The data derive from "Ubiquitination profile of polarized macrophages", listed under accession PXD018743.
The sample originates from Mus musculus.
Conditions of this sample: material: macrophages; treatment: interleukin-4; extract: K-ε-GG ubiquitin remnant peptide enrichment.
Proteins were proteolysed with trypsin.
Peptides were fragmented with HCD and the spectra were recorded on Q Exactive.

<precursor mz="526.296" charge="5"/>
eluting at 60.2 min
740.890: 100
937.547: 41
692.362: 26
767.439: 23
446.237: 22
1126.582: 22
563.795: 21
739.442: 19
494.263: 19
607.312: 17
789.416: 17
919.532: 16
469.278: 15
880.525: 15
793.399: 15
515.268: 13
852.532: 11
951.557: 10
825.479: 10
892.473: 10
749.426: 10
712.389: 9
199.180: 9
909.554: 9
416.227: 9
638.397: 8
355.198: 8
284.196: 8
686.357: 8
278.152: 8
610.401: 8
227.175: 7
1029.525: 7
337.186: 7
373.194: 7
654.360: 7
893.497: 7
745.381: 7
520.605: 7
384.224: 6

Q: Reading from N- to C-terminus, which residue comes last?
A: K, lysine.

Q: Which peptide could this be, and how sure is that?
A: VALEGLRPTIPPGISPHVC[Carbamidomethyl]K[GG]LMK
Probability correct: 0.95

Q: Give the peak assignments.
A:
y2 278.152
b3 284.196
internal PGIS 355.198
b9²⁺ 469.278
y12³⁺ 494.263
y7²⁺ 515.268
y8²⁺ 563.795
y9²⁺ 607.312
y11²⁺ 692.362
b7 739.442
y12²⁺ 740.890
y13²⁺ 789.416
y5 793.399
y6 892.473
a9 909.554
b9-H2O 919.532
b9 937.547
y7 1029.525
y8 1126.582